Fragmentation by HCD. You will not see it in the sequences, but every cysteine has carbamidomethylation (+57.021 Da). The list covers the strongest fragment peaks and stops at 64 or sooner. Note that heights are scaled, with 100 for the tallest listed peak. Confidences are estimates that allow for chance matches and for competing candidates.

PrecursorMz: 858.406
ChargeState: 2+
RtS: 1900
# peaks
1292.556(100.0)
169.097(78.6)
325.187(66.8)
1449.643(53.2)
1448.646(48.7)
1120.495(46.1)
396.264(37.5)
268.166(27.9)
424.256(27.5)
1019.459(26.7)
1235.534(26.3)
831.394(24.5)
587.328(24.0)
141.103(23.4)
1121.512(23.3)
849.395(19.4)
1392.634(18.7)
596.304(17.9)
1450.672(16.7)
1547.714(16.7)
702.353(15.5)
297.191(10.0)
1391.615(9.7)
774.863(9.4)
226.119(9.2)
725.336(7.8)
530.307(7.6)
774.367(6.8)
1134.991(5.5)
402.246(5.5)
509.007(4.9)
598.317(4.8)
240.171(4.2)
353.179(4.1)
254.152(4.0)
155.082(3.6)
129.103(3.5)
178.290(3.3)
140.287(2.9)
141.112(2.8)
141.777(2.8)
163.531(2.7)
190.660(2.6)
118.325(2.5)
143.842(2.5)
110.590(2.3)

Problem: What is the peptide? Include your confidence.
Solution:
* PAVGVGDTGMEDANAVRG, 0.99

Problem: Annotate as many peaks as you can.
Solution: y13+ = 1292.556, b2+ = 169.097, b4+ = 325.187, y15+ 13C = 1449.643, y15+ = 1448.646, a5+ = 396.264, b3+ = 268.166, b5+ = 424.256, y10+ = 1019.459, y12+ = 1235.534, y8+ = 831.394, y6+ = 587.328, a2+ = 141.103, precursor-H2O++ = 849.395, b7+ = 596.304, y16+ = 1547.714, y7+ = 702.353, a4+ = 297.191, y14+ = 1391.615, y16++ 13C = 774.863, y16++ = 774.367, y4+ = 402.246, a3+ = 240.171

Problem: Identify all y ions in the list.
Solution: y4, y6, y7, y8, y10, y12, y13, y14, y15 and y16.